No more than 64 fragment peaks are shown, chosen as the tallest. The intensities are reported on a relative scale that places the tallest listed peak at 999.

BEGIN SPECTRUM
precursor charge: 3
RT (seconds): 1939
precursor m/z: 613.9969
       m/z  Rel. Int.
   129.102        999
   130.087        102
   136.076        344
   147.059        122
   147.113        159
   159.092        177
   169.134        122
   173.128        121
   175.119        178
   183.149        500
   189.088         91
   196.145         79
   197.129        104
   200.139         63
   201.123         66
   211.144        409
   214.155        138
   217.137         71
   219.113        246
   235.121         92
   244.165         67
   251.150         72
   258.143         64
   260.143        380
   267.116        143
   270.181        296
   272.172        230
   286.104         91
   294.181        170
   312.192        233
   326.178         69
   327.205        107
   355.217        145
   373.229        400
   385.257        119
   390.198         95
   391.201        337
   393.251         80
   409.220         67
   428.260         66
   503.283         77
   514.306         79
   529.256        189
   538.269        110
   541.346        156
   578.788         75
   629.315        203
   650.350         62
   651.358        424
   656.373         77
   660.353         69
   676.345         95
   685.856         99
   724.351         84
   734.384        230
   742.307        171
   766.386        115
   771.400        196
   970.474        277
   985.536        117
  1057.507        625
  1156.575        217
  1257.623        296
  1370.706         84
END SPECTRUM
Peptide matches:
1) MKLPLTVSGFDHEIPR (0.99)
Modifications: none; Monoisotopic mass: 1838.9713 Da; Share of listed intensity explained: 41%; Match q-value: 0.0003; Protein match: Protein-L-isoaspartate(D-aspartate) O-methyltransferase (M513_09085, A0A085N5I0)
Interpreted peaks: 1057.507 = y(9) | 651.358 = y(5) | 373.229 = b(3) | 260.143 = b(2) | 1257.623 = y(11) | 970.474 = y(8) | 312.192 = internal PLT | 272.172 = y(2) | 734.384 = y(13)++ | 1156.575 = y(10) | 629.315 = y(11)++ | 529.256 = y(9)++ | 175.119 = y(1) | 294.181 = internal PLT-H2O | 355.217 = b(3)-H2O | 385.257 = y(3) | 766.386 = y(6) | 685.856 = y(12)++ | 1370.706 = y(12) | 578.788 = y(10)++

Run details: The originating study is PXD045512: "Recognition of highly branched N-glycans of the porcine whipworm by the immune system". Origin (species): Trichuris suis. Digest: trypsin. For these measurements the instrument was Q Exactive.